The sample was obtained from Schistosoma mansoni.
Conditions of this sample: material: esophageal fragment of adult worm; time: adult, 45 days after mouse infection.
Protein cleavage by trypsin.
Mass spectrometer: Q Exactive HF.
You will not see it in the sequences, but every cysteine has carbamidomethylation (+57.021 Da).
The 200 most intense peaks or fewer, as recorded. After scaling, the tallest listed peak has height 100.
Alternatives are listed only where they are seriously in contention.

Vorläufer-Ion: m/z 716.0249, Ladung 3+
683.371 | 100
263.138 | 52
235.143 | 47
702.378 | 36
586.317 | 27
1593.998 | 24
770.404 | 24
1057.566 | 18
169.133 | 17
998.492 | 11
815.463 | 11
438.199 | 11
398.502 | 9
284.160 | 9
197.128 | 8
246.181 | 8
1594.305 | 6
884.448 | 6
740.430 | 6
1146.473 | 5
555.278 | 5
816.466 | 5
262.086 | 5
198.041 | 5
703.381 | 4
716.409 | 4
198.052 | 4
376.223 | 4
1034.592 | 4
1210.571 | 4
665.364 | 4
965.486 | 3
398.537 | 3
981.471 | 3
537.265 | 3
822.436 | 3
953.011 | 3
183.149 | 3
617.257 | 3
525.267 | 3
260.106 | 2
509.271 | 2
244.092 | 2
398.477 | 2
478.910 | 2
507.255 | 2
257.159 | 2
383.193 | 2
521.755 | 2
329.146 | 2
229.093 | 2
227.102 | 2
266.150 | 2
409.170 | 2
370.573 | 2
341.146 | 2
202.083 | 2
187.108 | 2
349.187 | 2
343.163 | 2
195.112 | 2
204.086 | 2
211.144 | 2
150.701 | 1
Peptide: VYLPVSTSATENNSPPNEVK
Certainty: high, 90%
Other contenders: -
Mods: none | Chemical formula: C93H148N24O34 | Mass error: -2.8 ppm | Intensity explained: 64% | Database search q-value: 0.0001 | Order not fixed by the main ion series: V1-Y2, P4-E11, P16-E18, V19-K20
Labelled peaks:
m/z 683.371: y6
m/z 263.138: b2
m/z 235.143: a2
m/z 586.317: y5
m/z 770.404: y7
m/z 169.133: int. PV-CO
m/z 998.492: y9
m/z 438.199: int. PPNE
m/z 284.160: int. PVS
m/z 197.128: int. PV
m/z 246.181: y2
m/z 884.448: y8
m/z 376.223: b3
m/z 1210.571: y11-H2O
m/z 665.364: y6-H2O
m/z 981.471: y9-NH3
m/z 537.265: int. PPNEV
m/z 183.149: int. LP-CO
m/z 244.092: int. EN
m/z 229.093: int. NN
m/z 266.150: int. PVS-H2O
m/z 341.146: int. PNE
m/z 202.083: int. NS
m/z 187.108: int. VS
m/z 343.163: int. NEV
m/z 195.112: int. PP
m/z 211.144: int. LP